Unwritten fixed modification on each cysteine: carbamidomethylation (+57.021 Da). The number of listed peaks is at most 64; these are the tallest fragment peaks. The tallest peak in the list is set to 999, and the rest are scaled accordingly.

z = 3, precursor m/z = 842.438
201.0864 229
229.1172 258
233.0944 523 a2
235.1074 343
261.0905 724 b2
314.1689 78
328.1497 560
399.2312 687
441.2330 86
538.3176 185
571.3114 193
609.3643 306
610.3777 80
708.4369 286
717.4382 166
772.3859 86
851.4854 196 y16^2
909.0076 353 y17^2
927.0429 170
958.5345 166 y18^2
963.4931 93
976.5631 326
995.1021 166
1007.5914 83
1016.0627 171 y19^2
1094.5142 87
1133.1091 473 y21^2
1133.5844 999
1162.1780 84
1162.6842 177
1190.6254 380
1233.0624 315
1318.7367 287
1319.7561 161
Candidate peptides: {"MESFDVDTGGKDLM(+15.99)VLDVLALIK": "tentative"}
Neutral mass: 2524.292 Da

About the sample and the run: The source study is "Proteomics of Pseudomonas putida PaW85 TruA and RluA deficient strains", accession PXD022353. Organism of origin: Pseudomonas putida KT2440. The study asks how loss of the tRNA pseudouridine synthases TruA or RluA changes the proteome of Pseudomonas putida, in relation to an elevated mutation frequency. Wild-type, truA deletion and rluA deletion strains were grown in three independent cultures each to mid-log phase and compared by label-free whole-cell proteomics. Sample details: strain: PaW85 (KT2440 isogenic); material: whole cells; genotype: wild type; medium: M9 glucose + casamino acids; time: mid-log phase. The peptides come from proteins digested with trypsin. The mass spectrometer was LTQ Orbitrap XL.